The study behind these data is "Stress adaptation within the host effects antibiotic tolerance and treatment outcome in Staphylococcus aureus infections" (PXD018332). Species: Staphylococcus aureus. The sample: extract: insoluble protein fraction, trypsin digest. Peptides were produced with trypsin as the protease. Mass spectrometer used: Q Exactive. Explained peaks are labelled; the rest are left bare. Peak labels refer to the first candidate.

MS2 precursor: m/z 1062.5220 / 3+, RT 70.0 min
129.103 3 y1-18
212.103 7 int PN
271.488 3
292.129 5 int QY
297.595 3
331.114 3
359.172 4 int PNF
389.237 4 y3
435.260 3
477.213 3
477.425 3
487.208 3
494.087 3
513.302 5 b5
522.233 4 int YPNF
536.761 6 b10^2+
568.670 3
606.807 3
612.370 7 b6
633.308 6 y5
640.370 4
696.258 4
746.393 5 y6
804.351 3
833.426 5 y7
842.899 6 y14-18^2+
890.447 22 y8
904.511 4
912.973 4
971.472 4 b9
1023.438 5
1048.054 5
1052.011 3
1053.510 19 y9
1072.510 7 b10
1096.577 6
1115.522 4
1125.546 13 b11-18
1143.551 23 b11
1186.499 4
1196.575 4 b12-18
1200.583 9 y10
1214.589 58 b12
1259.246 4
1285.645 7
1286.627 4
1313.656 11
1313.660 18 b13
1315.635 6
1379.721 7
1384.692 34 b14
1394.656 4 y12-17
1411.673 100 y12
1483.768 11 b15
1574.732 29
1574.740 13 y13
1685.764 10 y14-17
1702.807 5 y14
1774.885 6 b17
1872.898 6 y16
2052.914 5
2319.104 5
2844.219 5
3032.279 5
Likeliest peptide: KLEAAVDDETAAVAVQYPNFYGSIEDLEK [99%]
Elemental formula: C142H217N33O50; Precursor mass error: -0.3 ppm; Matched intensity: 73%; Backbone bonds with an ion: 18 of 28; From protein: Probable glycine dehydrogenase (decarboxylating) subunit 1 (gcvPA, P64217); Neutral mass: 3184.544 Da; Stretches of unproven order: K1-A5, D7-E9, P18-N19, E25-D26, L27-K29